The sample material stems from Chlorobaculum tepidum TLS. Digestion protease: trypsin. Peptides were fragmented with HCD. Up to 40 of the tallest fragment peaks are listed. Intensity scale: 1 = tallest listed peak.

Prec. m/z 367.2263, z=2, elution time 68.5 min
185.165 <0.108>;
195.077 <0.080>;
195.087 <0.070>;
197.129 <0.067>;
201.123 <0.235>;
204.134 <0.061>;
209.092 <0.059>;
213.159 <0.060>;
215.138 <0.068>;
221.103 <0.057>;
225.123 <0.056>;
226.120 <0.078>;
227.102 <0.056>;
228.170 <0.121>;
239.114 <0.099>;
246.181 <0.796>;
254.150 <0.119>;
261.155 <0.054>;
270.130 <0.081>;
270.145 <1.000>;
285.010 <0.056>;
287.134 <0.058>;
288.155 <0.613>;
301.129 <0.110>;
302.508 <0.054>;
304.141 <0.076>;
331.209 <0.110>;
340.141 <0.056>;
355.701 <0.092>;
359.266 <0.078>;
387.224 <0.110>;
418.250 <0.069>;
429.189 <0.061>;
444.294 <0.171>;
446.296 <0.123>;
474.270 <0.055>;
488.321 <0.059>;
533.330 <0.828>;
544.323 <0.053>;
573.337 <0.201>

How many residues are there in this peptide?
It contains 7 residues.

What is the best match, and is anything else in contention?
SISSIVK 0.85

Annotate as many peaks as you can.
b3-H2O: 270.145
y5: 533.330
y2: 246.181
b3: 288.155
b2: 201.123
y4: 446.296
y2-H2O: 228.170
int SSIV: 387.224
int IV-CO: 185.165
y3: 359.266
y4-NH3++: 215.138
int IV: 213.159

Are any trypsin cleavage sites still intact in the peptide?
Missed cleavages: none.